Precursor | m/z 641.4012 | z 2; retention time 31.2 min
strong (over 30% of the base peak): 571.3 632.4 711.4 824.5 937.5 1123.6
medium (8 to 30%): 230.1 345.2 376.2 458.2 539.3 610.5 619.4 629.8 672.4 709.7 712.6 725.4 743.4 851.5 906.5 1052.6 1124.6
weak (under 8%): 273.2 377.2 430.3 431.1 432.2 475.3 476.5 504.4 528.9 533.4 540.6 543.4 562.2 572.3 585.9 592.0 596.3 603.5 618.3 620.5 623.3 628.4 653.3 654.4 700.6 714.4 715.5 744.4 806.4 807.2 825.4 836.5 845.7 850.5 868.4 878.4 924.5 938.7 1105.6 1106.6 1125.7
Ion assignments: 376.2 y1 +K[TMT6plex], 539.3 y2 +Y, 610.5 y3 +A, 711.4 y4 +T, 824.5 y5 +L, 937.5 y6 +L, 345.2 b1 +[TMT6plex]-D, 458.2 b2 +L, 571.3 b3 +L, 672.4 b4 +T, 743.4 b5 +A, 906.5 b6 +Y, 806.4 y5-H2O, 654.4 b4-H2O, 725.4 b5-H2O, 430.3 a2, 543.4 a3, 632.4 p-H2O 2+, 377.2 y1 M+1, 572.3 b3 M+1, 712.6 y4 M+1, 744.4 b5 M+1, 825.4 y5 M+1, 938.7 y6 M+1
Candidate peptides: {"[TMT6plex]-DLLTAYK[TMT6plex]": 0.99}
Formula: C54[13C]8H102N10[15N]2O16
Precursor mass error: +10.3 ppm
Share of listed intensity explained: 58%
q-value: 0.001
Taxon: Escherichia coli
Observed mass: 1280.788 Da

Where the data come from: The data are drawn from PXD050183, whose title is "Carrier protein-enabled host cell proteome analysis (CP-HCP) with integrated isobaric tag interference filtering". The specimen is from Escherichia coli. Sample conditions: strain: DH5-alpha; material: cell lysate digest; medium: LB broth. Digestion was done with trypsin. Data were collected with CID fragmentation on Orbitrap Fusion. Fragment tolerance: 0.5 m/z.